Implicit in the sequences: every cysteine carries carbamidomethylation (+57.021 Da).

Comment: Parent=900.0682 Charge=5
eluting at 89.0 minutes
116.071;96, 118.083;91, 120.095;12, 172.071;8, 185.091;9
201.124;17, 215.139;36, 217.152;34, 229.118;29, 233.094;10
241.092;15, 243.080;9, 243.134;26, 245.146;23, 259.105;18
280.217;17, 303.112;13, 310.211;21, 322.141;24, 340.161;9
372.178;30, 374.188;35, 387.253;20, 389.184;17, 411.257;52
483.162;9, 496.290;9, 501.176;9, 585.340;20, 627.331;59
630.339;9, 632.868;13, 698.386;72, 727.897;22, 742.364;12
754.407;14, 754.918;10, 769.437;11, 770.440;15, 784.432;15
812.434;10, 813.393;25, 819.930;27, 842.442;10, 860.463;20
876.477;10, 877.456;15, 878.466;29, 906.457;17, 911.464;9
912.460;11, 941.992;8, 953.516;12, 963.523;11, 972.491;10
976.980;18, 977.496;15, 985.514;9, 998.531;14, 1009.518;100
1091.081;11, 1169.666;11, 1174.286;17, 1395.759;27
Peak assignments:
- y2 +K[Dimethyl:2H(4)]M, 310.211
- y3 +T, 411.257
- y5 +SE, 627.331
- y6 +D, 742.364
- y7 +A, 813.393
- y8 +V, 912.460
- y9 +P, 1009.518
- y10 +K[Dimethyl:2H(4)], 1169.666
- y10++, 585.340
- y12 +PE, 1395.759
- y12++, 698.386
- y14++ +NE, 819.930
- y15++ +D, 877.456
- y17++ +AQ, 976.980
- b9, 977.496
- y13-NH3++, 754.407
- a1, 120.095
- internal-GNS-H2O, 241.092
- internal-GNS, 259.105
- internal-MGN, 303.112
- internal-IEE, 372.178
- internal-PEK[Dimethyl:2H(4)], 387.253
- internal-PYQ, 389.184
ID: [Dimethyl:2H(4)]-DVEMGNSVIEENEMK[Dimethyl:2H(4)]K[Dimethyl:2H(4)]PYQLIAQDNEPEK[Dimethyl:2H(4)]PVADSETK[Dimethyl:2H(4)]M
Reliability: about even, 40%
Could also be: anything else, about even, 60%
Precursor neutral mass: 4495.305 Da

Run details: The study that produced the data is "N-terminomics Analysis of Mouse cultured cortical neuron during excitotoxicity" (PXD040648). Organism of origin: Mus musculus. The sample: strain: C57BL/6; material: primary cortical neurons (embryonic, 7 days in vitro); medium: neurobasal medium with B27; extract: N-terminal peptide enrichment (TAILS); fraction: fraction 2. Protein digestion was performed with trypsin. Instrument and fragmentation method: LTQ Orbitrap, HCD.